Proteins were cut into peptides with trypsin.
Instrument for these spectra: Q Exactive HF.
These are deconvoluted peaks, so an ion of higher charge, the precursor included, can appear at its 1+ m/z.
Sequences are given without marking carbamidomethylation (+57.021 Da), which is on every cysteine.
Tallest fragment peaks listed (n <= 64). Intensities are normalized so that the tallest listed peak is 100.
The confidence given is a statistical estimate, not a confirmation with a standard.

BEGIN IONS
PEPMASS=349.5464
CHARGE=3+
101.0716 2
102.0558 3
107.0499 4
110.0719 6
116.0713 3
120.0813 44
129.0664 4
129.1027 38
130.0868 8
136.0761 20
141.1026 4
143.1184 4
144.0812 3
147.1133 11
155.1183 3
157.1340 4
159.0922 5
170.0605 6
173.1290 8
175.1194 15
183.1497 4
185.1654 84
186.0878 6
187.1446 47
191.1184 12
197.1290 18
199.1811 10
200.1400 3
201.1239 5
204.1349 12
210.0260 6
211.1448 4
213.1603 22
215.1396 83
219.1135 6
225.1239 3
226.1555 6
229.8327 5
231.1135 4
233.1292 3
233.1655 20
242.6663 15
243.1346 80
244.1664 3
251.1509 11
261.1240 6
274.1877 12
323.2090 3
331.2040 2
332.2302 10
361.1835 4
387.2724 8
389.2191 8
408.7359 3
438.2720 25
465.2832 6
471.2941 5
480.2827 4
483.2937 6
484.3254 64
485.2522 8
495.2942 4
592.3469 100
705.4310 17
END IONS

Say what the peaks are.
  102.06 immonium E
  129.10 y(1)-H2O
  130.09 y(1)-NH3
  136.08 immonium Y
  147.11 y(1)
  185.17 a(2)
  204.13 y(2)
  213.16 b(2)
  332.23 y(3)
  389.22 internal PYK
  408.74 y(7)-H2O++
  495.29 y(4)
  592.35 y(5)
  705.43 y(6)

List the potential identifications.
IVEIPYKGK, probability 0.99

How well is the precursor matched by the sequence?
The expected m/z is 349.5463, making the error +0.2 ppm.